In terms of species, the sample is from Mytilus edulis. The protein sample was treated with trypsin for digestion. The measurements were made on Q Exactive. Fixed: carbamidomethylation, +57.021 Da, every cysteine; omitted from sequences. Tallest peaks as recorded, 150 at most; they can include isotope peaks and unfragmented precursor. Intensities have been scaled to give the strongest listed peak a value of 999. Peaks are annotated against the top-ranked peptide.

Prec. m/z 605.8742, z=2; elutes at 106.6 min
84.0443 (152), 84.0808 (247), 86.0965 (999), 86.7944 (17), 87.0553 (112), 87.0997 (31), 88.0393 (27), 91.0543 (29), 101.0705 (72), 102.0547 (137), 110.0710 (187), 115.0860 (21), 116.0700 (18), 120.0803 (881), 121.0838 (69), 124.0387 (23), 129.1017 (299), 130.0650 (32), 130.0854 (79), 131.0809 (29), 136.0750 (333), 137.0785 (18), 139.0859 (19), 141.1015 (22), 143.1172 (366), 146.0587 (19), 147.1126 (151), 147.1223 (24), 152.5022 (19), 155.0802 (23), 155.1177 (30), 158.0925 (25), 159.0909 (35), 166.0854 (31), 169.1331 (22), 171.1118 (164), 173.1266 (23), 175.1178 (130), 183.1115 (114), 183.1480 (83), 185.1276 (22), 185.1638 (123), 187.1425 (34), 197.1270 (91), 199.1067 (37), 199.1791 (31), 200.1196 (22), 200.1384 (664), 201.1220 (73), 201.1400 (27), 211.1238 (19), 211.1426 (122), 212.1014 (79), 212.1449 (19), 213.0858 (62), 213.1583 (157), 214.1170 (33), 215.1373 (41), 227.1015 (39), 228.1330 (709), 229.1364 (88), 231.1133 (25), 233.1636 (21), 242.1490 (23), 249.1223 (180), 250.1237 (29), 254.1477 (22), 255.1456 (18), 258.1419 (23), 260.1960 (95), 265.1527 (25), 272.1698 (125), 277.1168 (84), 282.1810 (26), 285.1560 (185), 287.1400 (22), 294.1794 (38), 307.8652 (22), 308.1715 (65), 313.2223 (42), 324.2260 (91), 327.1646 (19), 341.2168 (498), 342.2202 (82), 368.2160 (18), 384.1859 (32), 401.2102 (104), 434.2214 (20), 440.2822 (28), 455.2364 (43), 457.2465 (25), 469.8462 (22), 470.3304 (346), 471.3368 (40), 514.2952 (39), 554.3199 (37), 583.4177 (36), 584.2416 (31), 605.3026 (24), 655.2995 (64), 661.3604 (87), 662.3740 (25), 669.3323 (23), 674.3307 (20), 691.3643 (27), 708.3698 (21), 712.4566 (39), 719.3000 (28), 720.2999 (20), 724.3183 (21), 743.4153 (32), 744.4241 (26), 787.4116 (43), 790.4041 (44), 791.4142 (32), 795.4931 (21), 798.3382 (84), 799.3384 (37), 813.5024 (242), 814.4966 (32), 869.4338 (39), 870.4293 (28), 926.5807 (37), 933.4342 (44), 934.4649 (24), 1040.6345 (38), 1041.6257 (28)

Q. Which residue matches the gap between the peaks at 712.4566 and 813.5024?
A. A residue mass of 101.0477, that of threonine (T), matches the observed gap of 101.0458.

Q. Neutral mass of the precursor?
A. The value is 1209.734 Da, the product of (m/z − 1.00728) and 2.

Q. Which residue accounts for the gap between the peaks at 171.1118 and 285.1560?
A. Gap 114.0442: asparagine (N), residue mass 114.0429.

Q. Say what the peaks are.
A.
- y_1 +K, 147.1126
- y_2 +L, 260.1960
- y_4 +PL, 470.3304
- y_5 +L, 583.4177
- y_6 +E, 712.4566
- y_7 +T, 813.5024
- y_8 +L, 926.5807
- y_9 +N, 1040.6345
- b_2 +AV, 171.1118
- b_3 +N, 285.1560
- y_1-18, 129.1017
- y_1-17, 130.0854
- y_7-18, 795.4931
- a_2, 143.1172
- int. LPL, 324.2260
- imm(E-18), 84.0443
- imm(K-17), 84.0808
- imm(L/I), 86.0965
- imm(N), 87.0553
- imm(E), 102.0547
- imm(L/I) M+1, 87.0997
- y_4 M+1, 471.3368

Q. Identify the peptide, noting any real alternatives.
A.
#1 AVNLTELPLLK: confident, 99%

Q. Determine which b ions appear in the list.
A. b2 and b3.

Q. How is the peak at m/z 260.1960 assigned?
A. The m/z 260.1960 peak is y_2, meaning the last 2 residues (LK), charge 1+.